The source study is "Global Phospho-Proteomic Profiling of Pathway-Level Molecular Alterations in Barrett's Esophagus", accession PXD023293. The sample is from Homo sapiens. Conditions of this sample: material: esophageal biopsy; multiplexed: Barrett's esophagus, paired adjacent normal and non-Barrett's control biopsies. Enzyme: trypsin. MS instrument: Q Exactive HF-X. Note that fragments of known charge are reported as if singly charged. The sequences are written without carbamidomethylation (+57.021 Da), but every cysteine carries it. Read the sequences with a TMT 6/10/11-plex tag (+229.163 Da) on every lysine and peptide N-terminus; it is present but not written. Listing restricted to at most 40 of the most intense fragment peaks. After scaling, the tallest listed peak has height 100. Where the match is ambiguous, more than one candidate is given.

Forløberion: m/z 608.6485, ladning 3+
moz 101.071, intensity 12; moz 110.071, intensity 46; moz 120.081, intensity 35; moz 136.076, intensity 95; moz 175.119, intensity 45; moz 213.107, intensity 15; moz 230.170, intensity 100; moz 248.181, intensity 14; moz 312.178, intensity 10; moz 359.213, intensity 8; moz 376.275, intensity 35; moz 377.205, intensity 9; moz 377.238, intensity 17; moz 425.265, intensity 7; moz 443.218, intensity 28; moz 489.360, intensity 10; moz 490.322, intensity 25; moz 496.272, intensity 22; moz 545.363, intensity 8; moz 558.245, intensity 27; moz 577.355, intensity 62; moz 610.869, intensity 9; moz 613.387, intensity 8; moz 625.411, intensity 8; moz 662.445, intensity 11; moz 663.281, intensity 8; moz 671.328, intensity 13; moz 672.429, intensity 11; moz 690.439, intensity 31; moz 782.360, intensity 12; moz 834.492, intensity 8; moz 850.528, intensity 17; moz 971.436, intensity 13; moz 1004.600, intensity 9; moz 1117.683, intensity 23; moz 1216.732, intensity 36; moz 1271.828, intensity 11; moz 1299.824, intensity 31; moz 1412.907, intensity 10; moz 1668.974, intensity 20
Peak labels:
175.119  y1 +R
312.178  y2 +H
443.218  y3 +M
558.245  y4 +D
671.328  y5 +I
971.436  y8 +GDQ
377.238  b1 +F
490.322  b2 +L
577.355  b3 +S
690.439  b4 +L
782.360  y6-NH3
672.429  b4-H2O
662.445  a4
101.071  imm. Q
110.071  imm. H
120.081  imm. F
136.076  imm. Y
230.170  intact tag
Assignment: FLSLYGDQIDMHR
Assignment confidence: 0.99
Molecular formula: C79[13C]4H127N20[15N]O23S
Monoisotopic mass: 1822.9239 Da
Precursor error: -0.1 ppm
Share of listed intensity explained: 65%
Bond coverage: 10 of 12
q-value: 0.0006
Species: Homo sapiens
Order not fixed by the main ion series: G6-Q8